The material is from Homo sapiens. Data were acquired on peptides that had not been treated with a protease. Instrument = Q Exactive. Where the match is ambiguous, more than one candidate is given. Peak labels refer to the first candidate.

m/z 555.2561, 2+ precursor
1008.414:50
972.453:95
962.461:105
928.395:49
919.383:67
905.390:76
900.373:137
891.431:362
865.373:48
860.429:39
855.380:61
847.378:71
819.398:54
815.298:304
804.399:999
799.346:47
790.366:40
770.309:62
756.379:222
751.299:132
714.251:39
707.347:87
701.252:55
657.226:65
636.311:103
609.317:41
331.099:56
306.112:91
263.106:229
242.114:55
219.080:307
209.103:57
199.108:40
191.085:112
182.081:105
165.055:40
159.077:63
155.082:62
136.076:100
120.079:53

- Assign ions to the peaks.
  636.311 -> y5, 707.347 -> y6, 804.399 -> y7, 891.431 -> y8, 962.461 -> y9, 219.080 -> b2, 306.112 -> b3, 155.082 -> b2-CH4SO, 242.114 -> b3-CH4SO, 799.346 -> b8-NH3, 191.085 -> a2, 159.077 -> internal AS, 120.079 -> Imm-F

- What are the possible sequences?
  M[+15.9949]ASPAARDQF (prob. 99%)

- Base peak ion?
  That peak, m/z 804.399, is y7: the last 7 residues (PAARDQF), charge 1+.